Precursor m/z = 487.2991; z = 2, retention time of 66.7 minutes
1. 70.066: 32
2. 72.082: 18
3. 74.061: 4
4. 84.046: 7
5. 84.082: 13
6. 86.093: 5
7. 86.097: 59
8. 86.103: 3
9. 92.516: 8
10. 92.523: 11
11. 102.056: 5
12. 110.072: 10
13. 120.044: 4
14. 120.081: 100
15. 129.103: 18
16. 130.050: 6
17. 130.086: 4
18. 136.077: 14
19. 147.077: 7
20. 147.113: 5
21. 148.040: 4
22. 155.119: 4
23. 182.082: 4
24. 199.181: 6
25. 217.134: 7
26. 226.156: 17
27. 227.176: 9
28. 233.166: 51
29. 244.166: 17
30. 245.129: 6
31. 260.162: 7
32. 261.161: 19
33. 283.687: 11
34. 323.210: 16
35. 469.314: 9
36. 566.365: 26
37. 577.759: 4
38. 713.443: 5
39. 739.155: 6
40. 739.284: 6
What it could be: {"FLFPPKPK": "80%", "FIFPPKPK": "20%"}
Mass alone cannot separate the I and L versions.
Measured neutral mass: 972.584 Da
Explained peaks (best match):
147.113: y1
244.166: y2
469.314: y4
566.365: y5
283.687: y5^2
713.443: y6
261.161: b2
129.103: y1-18
130.086: y1-17
226.156: y2-18
233.166: a2
217.134: FP-28 internal
245.129: FP internal
323.210: PPK internal
70.066: P immonium
84.082: K-17 immonium
86.097: L/I immonium
120.081: F immonium

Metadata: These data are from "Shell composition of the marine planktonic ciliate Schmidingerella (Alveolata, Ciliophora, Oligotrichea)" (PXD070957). Sample conditions: organism: Schmidingerella; strain: SPMC 176; material: shells; medium: artificial seawater with f/2 medium, fed Heterocapsa triquetra and Isochrysis galbana; extract: proteinase K then trypsin digest. For digestion, trypsin was used. Fragmentation was carried out by HCD, with Q Exactive as the instrument.